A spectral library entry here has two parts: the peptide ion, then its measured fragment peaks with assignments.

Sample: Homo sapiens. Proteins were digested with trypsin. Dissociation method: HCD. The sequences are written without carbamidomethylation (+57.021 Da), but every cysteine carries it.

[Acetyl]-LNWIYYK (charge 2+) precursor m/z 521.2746
120.081(2025),
128.107(9999) a1,
129.103(2900) y1-H2O,
130.065(806),
130.087(2378) y1-NH3,
136.076(2551) imm. Y,
147.113(4487) y1,
159.092(1611) imm. W,
183.113(1463),
196.145(756),
197.129(628),
204.135(2135),
211.108(626),
224.140(840),
225.124(689),
249.160(711) int(IY-CO),
252.135(575) b2-H2O,
270.145(2688) b2,
272.176(1911) int(WI-CO),
273.135(1205) int(NW-CO),
277.155(797) int(IY),
292.166(597) y2-H2O,
294.182(1243),
299.140(1929) int(YY-CO),
300.171(2130) int(WI),
301.130(2175) int(NW),
310.177(5200) y2,
327.134(570) int(YY),
351.203(2954),
393.193(798),
397.188(691),
414.214(1955) int(NWI),
421.187(629),
456.224(1100) b3,
463.234(729) int(WIY),
473.240(4792) y3,
524.288(622),
586.324(1975) y4,
772.404(1307) y5,
886.446(633) y6
Chance of being right: 99%